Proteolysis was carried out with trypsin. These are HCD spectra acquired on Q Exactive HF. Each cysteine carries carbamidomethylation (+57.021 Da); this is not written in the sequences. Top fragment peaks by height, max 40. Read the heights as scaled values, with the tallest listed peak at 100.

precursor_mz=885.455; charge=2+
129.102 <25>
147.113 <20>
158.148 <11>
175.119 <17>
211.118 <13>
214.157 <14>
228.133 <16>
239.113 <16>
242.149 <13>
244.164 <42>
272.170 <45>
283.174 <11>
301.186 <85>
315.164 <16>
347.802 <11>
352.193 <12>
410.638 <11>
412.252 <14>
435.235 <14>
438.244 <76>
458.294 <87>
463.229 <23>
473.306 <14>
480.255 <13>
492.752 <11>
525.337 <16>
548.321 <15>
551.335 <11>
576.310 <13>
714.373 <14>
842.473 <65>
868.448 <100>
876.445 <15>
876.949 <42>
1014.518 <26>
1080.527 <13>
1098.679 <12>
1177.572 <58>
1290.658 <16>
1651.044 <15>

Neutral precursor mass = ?
1768.895 Da, from (m/z − 1.00728) × 2.

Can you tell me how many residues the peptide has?
14 residues.

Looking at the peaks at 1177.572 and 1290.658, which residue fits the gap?
The distance between the peaks is 113.086, which fits the residue mass of leucine or isoleucine (L/I), 113.084.

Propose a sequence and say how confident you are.
- QLTHIYHYYIHGPK	secure, 99%

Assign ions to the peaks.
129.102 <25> [y1-H2O]
147.113 <20> [y1]
158.148 <11> [unknown]
175.119 <17> [unknown]
211.118 <13> [int. TH-CO]
214.157 <14> [a2]
228.133 <16> [unknown]
239.113 <16> [int. TH]
242.149 <13> [b2]
244.164 <42> [y2]
272.170 <45> [unknown]
283.174 <11> [y3-H2O]
301.186 <85> [y3]
315.164 <16> [unknown]
347.802 <11> [unknown]
352.193 <12> [unknown]
410.638 <11> [unknown]
412.252 <14> [unknown]
435.235 <14> [unknown]
438.244 <76> [y4]
458.294 <87> [unknown]
463.229 <23> [b4-NH3]
473.306 <14> [unknown]
480.255 <13> [b4]
492.752 <11> [unknown]
525.337 <16> [unknown]
548.321 <15> [unknown]
551.335 <11> [y5]
576.310 <13> [b5-NH3]
714.373 <14> [unknown]
842.473 <65> [unknown]
868.448 <100> [unknown]
876.445 <15> [prec-H2O^2]
876.949 <42> [prec-NH3^2]
1014.518 <26> [y8]
1080.527 <13> [unknown]
1098.679 <12> [unknown]
1177.572 <58> [y9]
1290.658 <16> [y10]
1651.044 <15> [unknown]

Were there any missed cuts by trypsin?
Count: 0.

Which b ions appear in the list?
b2 and b4.

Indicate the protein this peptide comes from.
Structural maintenance of chromosomes flexible hinge domain-containing protein 1 (Smchd1, Q6P5D8), residues 345 to 358.

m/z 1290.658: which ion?
The signal at m/z 1290.658 is annotated y10: the last 10 residues (IYHYYIHGPK), charge 1+.